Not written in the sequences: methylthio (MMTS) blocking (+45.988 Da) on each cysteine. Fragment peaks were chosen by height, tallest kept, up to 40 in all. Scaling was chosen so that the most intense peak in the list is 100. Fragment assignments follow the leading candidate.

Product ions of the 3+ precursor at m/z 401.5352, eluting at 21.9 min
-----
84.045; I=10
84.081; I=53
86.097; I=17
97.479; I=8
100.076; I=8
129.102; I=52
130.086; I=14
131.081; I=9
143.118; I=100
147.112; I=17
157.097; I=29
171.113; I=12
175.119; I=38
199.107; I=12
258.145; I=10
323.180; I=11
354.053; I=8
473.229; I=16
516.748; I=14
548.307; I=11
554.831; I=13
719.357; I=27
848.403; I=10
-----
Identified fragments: y1 +K = 147.112, y6 = 719.357, y7 +E = 848.403, y8++ +P = 473.229, y9++ +S = 516.748, b2 +AV = 171.113, b3 +S = 258.145, y1-H2O = 129.102, y1-NH3 = 130.086, a2 = 143.118, immonium E-H2O = 84.045, immonium K-NH3 = 84.081
Leading candidate: AVSPEGEKEEK (0.99)
Theoretical neutral mass: 1201.5826 Da | Explained intensity: 67% | Bond coverage: 5 of 10 | From protein: Factor arrest protein 8 (FAR8, Q05040) | Protein's organism: Saccharomyces cerevisiae | Residues whose order the peaks leave open: A1-V2, G6-E10

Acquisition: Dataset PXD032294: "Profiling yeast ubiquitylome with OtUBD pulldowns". Derived from Saccharomyces cerevisiae. The sample: material: whole cell lysate, affinity pulldown eluate; medium: YPD; time: mid-exponential phase. Cleaved with trypsin. Source instrument: Q Exactive.